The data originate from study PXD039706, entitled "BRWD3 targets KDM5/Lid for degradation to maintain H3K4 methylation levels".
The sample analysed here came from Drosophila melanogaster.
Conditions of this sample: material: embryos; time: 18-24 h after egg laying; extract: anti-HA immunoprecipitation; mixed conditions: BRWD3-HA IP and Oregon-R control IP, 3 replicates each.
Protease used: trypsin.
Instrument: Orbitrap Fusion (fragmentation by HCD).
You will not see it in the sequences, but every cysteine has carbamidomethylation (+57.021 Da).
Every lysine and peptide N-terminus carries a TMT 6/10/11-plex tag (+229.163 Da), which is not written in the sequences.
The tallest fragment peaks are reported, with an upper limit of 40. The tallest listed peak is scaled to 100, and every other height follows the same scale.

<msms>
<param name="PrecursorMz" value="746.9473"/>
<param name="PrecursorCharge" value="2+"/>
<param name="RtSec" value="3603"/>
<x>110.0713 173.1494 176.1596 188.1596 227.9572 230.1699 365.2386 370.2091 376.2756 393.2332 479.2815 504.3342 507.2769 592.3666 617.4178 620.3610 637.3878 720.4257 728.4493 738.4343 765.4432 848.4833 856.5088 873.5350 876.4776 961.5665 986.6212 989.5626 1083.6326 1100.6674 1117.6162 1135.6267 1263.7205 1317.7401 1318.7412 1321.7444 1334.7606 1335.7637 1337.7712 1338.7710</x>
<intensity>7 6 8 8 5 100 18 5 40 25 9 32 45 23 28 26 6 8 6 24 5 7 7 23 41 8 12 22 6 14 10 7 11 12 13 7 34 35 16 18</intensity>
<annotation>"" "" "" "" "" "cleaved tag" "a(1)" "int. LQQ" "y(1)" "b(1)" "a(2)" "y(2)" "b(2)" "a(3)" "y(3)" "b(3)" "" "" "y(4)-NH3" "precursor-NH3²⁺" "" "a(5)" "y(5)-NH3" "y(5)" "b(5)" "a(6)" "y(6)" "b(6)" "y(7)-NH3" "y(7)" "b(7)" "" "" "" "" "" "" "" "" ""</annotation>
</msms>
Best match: YNLQQLQK
How sure: confident, 99%
Chemical formula: C62[13C]8H115N15[15N]2O18